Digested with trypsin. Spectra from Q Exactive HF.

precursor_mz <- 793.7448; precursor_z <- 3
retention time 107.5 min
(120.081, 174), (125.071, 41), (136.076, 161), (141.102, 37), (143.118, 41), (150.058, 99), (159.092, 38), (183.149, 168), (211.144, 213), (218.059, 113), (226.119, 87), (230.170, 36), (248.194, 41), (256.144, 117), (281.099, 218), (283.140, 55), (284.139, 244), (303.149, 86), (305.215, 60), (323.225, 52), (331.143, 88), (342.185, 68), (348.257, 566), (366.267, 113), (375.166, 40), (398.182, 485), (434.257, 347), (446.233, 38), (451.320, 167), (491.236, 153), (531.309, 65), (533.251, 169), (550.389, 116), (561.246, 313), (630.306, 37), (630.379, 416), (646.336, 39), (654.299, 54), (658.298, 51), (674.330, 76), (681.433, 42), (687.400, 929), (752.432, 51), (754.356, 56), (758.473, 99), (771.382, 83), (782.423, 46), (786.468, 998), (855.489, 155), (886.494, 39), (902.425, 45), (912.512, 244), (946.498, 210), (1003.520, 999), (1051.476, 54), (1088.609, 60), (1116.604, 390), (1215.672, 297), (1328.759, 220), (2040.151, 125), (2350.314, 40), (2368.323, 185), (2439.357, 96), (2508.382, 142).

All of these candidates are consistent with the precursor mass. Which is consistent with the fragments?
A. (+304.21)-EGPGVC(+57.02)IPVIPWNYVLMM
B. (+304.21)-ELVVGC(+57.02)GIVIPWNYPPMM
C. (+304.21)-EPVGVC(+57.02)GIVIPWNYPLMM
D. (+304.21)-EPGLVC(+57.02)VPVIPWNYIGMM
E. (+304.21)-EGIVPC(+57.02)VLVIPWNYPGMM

Choice C ((+304.21)-EPVGVC(+57.02)GIVIPWNYPLMM). Matched b and y ions by option: 3 for A, 3 for B, 15 for C, 4 for D and 3 for E.

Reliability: 99%
Peak assignments:
* 150.06 = y1
* 281.10 = y2
* 491.24 = y4
* 654.30 = y5
* 1051.48 = y8
* 434.26 = b1
* 531.31 = b2
* 630.38 = b3
* 687.40 = b4
* 786.47 = b5
* 946.50 = b6
* 1003.52 = b7
* 1116.60 = b8
* 1215.67 = b9
* 1328.76 = b10
* 758.47 = a5
* 1088.61 = a8
* 183.15 = int. IP-CO
* 211.14 = int. IP
* 218.06 = int. C(+57.02)G
* 256.14 = int. PW-CO
* 284.14 = int. PW
* 331.14 = int. C(+57.02)GI
* 342.19 = int. PLM
* 375.17 = int. NYP
* 398.18 = int. PWN
* 561.25 = int. PWNY
* 658.30 = int. PWNYP
* 771.38 = int. PWNYPL
* 136.08 = immonium Y
* 159.09 = immonium W
* 305.22 = tag ion